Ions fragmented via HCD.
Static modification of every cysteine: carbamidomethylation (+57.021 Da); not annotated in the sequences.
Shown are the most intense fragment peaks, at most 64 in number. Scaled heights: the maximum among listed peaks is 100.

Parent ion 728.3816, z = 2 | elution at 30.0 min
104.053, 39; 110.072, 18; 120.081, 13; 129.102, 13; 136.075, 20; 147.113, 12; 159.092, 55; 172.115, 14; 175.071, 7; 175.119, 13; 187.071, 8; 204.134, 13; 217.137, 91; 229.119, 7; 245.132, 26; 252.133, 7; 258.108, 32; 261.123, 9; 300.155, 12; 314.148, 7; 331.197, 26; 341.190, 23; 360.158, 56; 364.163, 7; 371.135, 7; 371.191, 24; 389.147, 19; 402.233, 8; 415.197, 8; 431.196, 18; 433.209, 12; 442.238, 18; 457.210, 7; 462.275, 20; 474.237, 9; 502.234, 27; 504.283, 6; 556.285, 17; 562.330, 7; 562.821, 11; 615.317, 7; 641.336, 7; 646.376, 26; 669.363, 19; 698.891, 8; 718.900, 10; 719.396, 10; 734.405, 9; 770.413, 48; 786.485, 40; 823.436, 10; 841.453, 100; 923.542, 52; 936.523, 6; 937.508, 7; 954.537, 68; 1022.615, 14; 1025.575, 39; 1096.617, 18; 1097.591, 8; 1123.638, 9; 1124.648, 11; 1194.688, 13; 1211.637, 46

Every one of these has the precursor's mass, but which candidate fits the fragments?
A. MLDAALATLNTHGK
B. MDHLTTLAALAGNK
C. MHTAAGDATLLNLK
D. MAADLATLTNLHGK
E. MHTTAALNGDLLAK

Final answer: A, MLDAALATLNTHGK. Looking at matched b and y ions, we get 17 for A, 1 for B, 1 for C, 7 for D and 1 for E.

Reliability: 99%
Assignments: 104.053 is imm M, 110.072 is imm H, 129.102 is y1-18, 147.113 is y1, 187.071 is int(DA), 204.134 is y2, 217.137 is a2, 229.119 is int(LD), 245.132 is b2, 258.108 is int(DAA), 300.155 is int(LDA), 341.190 is y3, 360.158 is b3, 371.191 is int(LDAA), 431.196 is b4, 442.238 is y4, 474.237 is a5, 502.234 is b5, 504.283 is y10-18^2, 556.285 is y5, 615.317 is b6, 669.363 is y6, 770.413 is y7, 823.436 is y8-18, 841.453 is y8, 936.523 is y9-18, 937.508 is y9-17, 954.537 is y9, 1025.575 is y10, 1096.617 is y11, 1211.637 is y12